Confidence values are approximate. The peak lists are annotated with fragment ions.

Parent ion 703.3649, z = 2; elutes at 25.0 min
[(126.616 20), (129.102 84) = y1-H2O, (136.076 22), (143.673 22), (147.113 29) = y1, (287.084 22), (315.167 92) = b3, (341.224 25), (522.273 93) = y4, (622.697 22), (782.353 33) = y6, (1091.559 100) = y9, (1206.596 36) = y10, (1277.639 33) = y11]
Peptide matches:
  KADPVIMEPMFK (confidence 0.99)
Modified residues: none | Chemical formula: C64H104N14O17S2 | Share of listed intensity explained: 79% | Cleavages seen: 6 of 11 | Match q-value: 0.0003 | Species: Eubacterium maltosivorans

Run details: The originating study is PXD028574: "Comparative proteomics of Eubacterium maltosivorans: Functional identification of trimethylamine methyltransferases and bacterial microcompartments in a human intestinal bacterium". Derived from Eubacterium maltosivorans. Recorded for this sample: material: cells; medium: basal medium with 2.5 g/L peptone and 2.5 g/L yeast extract; treatment: carnitine; dose: 20 mM; time: late exponential phase. Digestion enzyme: trypsin. Instrument: Orbitrap Exploris 480 (fragmentation by HCD).